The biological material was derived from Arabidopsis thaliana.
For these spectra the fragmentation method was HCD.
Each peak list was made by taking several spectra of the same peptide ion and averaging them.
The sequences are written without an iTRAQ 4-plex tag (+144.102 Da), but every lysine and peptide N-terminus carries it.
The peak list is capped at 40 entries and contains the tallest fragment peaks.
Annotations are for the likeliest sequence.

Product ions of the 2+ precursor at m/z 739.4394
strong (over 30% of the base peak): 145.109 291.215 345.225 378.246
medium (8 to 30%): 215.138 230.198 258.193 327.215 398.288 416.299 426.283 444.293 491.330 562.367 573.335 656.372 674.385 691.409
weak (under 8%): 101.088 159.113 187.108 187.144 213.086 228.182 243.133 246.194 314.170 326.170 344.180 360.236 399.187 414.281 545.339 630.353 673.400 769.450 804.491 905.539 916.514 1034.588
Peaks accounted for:
291.215,y1 +K
378.246,y2 +S
491.330,y3 +L
562.367,y4 +A
691.409,y5 +E
804.491,y6 +L
905.539,y7 +T
1034.588,y8 +E
258.193,b1 +L
345.225,b2 +S
444.293,b3 +V
573.335,b4 +E
674.385,b5 +T
916.514,b7 +LE
360.236,y2-H2O
545.339,y4-NH3
673.400,y5-H2O
327.215,b2-H2O
426.283,b3-H2O
656.372,b5-H2O
769.450,b6-H2O
230.198,a1
416.299,a3
159.113,internal SV-CO
187.108,internal SV
187.144,internal TL-CO
215.138,internal TL
243.133,internal LE
314.170,internal LEA
326.170,internal ETL-H2O
344.180,internal ETL
145.109,intact tag
Best candidate: LSVETLEALSK
P(correct): 99%
Lower-ranked matches: none
Modifications: only the fixed ones | Bond coverage: 10 of 10 | Protein's organism: Arabidopsis thaliana | Order taken from the database: none